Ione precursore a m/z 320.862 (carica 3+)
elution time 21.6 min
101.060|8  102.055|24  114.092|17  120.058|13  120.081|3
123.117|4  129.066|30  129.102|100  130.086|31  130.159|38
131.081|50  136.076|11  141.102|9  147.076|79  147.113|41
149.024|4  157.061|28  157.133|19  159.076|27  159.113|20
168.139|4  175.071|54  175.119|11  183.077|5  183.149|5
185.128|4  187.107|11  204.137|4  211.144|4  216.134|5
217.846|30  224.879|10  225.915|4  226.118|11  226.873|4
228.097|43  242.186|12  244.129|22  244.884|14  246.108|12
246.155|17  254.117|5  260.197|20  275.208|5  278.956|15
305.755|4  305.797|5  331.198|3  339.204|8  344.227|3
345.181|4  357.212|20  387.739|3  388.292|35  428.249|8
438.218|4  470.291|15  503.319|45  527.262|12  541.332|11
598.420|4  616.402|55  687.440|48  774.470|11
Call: VSSALDKLK
Match confidence: 99%
Chemical formula: C42H77N11O14
Backbone bonds with an ion: 7 of 8
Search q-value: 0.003
From protein: Apolipoprotein C-I (APOC1, P02654)
Matched peaks: {"129.102": "y1-H2O", "130.086": "y1-NH3", "147.113": "y1", "159.113": "a2", "187.107": "b2", "228.097": "internal SSA-H2O", "242.186": "y2-H2O", "246.108": "internal SSA", "260.197": "y2", "344.227": "y6(2+)", "357.212": "internal LDK", "387.739": "y7(2+)", "388.292": "y3", "428.249": "internal ALDK", "503.319": "y4", "616.402": "y5", "687.440": "y6", "774.470": "y7"}

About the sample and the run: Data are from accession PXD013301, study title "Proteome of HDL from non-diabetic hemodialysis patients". Sample from Homo sapiens. The protease used was trypsin. The mass spectrometer used for acquisition was Q Exactive.